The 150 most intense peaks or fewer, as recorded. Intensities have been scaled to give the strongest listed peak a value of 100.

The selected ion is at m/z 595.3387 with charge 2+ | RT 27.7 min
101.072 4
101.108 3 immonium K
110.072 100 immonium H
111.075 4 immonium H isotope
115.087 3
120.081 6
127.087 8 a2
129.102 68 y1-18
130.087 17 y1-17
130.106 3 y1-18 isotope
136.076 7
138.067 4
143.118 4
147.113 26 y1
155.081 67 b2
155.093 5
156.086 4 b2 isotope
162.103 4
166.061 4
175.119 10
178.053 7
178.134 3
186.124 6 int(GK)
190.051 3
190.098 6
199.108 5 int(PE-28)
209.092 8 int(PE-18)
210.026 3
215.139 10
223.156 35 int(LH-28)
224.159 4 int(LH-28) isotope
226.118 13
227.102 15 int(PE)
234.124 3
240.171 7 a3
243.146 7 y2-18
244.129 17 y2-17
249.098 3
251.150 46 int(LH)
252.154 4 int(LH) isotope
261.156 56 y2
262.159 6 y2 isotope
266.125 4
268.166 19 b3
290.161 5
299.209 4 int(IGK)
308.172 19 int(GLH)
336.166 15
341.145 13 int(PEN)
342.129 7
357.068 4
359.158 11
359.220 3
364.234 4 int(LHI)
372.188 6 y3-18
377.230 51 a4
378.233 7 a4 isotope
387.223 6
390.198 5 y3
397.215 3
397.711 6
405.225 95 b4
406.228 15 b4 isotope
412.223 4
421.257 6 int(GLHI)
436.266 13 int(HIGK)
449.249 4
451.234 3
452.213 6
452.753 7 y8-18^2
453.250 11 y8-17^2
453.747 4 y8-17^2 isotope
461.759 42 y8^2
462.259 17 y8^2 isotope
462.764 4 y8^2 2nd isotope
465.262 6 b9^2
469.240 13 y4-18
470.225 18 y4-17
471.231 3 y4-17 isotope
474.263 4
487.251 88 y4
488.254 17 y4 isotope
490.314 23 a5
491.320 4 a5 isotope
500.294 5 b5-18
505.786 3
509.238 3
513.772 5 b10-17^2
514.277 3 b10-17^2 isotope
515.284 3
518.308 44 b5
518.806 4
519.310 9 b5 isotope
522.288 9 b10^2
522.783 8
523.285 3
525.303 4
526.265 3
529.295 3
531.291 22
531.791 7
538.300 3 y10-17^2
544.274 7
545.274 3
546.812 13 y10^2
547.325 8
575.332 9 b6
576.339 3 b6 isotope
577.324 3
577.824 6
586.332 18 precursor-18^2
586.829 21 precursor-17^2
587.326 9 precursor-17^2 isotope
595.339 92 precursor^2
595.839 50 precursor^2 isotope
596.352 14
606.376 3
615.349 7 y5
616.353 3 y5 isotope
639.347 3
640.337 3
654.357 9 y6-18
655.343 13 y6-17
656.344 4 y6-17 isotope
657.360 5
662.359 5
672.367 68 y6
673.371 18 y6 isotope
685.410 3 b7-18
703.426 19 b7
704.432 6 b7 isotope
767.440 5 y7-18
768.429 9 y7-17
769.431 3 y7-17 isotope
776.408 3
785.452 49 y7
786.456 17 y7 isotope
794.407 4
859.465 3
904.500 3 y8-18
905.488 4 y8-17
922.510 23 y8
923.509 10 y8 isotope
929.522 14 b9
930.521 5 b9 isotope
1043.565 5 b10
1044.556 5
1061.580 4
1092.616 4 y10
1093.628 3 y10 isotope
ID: PGLHIGKPENK (99%)
Formula: C53H88N16O15; Monoisotopic mass: 1188.6615 Da; Mass error: +1.1 ppm; Cleavages seen: 10 of 10; Source protein: Short/branched chain specific acyl-CoA dehydrogenase, mitochondrial (ACADSB, P45954)

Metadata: The biological source of the sample is Homo sapiens. Sample details: material: liver tissue; method: LC-MS/MS, Q Exactive HF. How were the ions fragmented? By HCD.